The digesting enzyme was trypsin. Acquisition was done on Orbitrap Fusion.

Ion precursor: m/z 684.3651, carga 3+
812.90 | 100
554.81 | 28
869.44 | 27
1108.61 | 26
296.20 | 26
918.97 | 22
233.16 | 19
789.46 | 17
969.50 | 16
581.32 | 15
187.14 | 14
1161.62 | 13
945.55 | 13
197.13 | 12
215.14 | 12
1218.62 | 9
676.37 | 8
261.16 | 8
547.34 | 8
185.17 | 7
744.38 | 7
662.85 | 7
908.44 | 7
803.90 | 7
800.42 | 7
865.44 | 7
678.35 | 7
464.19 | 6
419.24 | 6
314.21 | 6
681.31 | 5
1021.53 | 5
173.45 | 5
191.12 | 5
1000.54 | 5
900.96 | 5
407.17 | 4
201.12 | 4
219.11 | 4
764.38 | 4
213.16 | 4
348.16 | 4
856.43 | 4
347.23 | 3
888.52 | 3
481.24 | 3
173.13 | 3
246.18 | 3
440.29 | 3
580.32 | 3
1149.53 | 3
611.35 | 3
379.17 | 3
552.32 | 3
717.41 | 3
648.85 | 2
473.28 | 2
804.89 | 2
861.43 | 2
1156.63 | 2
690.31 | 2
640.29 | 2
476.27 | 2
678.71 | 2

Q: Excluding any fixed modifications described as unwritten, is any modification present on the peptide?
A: No modification to report.

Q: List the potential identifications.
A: ITVLPGDHGPFAEQIETVK (99%)

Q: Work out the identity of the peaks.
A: y15²⁺ at 812.90, y16²⁺ at 869.44, b3-H2O at 296.20, y17²⁺ at 918.97, y18²⁺ at 969.50, y10²⁺ at 581.32, a2 at 187.14, y10 at 1161.62, b2-H2O at 197.13, b2 at 215.14, y11 at 1218.62, int VL-CO at 185.17, y15-H2O²⁺ at 803.90, y12²⁺ at 678.35, int PGDHG at 464.19, b3 at 314.21, int FA-CO at 191.12, int PGDH at 407.17, int TV at 201.12, int FA at 219.11, y14²⁺ at 764.38, int VL at 213.16, int FAE at 348.16, y3 at 347.23, int TV-CO at 173.13, y2 at 246.18, y6 at 717.41, y4 at 476.27
Probable second peptide in the scan: FIYGVLEKPFR, charge 2, m/z 684.89; its peaks: b2 at 261.16, y3 at 419.24, b4 at 481.24, y4 at 547.34, b5 at 580.32, y5 at 676.37, y6 at 789.46, y8 at 945.55, y9 at 1108.61